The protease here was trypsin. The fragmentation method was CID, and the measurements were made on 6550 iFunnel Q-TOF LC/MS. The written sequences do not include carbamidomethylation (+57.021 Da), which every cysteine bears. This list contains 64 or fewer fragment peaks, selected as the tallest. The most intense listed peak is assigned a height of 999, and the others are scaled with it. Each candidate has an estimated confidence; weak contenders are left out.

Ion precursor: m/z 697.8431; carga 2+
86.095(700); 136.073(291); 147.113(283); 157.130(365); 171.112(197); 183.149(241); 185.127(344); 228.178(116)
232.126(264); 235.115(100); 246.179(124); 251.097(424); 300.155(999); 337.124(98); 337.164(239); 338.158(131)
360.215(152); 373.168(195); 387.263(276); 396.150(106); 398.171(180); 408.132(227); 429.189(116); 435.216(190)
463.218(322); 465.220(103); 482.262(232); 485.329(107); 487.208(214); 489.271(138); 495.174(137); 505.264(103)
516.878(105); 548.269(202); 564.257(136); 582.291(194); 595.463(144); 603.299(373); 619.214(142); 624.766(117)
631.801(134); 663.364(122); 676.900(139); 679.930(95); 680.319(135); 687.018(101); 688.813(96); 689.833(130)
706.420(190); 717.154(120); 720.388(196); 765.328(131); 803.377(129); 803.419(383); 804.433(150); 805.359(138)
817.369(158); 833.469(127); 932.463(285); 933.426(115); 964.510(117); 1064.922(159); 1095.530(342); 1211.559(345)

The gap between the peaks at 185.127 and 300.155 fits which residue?
The gap is 115.028, which matches aspartate (D), residue mass 115.027.

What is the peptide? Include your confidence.
ALDYESINENVK (confidence 0.99)

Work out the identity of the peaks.
86.095 immonium L/I, 136.073 immonium Y, 147.113 y1, 185.127 b2, 246.179 y2, 300.155 b3, 463.218 b4, 489.271 y4, 495.174 internal DYES, 548.269 y9^2+, 603.299 y5, 803.419 y7, 932.463 y8, 1095.530 y9

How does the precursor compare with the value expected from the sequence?
-0.6 ppm, based on a calculated m/z of 697.8435.

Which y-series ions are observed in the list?
y1, y2, y4, y5, y7, y8 and y9.